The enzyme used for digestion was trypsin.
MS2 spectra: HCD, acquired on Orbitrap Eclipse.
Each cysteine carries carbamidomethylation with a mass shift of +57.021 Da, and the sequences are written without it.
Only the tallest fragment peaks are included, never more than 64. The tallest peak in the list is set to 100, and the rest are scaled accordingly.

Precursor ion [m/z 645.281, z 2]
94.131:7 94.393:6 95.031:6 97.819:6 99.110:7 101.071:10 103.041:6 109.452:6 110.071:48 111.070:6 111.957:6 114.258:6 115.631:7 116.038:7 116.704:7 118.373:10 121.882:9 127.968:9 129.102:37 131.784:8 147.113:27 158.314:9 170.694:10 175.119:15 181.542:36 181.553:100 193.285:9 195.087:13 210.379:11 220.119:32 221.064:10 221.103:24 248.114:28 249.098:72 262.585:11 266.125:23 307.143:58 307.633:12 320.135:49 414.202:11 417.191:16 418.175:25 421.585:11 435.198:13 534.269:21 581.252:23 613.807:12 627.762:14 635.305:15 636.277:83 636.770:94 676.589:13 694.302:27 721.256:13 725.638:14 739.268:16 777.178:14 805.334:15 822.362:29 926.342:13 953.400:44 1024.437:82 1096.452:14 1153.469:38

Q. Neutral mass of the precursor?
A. Result 1288.547 Da; calc: (m/z − 1.00728) × 2.

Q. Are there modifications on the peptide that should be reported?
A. The answer is no.

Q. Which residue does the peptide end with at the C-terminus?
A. K, lysine.

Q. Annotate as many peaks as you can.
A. {"p-NH3 2+": 636.770, "p-H2O 2+": 636.277, "y8": 1024.437, "b2-NH3": 249.098, "y2": 307.143, "b3-NH3": 320.135, "Imm-H": 110.071, "y7": 953.400, "y1-H2O": 129.102, "y6": 822.362, "b2-H2O": 248.114, "y1": 147.113, "y5": 694.302, "y3-NH3": 418.175, "y9 2+": 581.252, "b2": 266.125, "y4": 534.269, "b6-NH3": 739.268, "y3-H2O": 417.191, "y6-NH3": 805.334, "y3": 435.198, "a1": 101.071}

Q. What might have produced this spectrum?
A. QHAMQCVQCK
Confidence in the match: 99%

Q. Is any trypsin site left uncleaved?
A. There are none.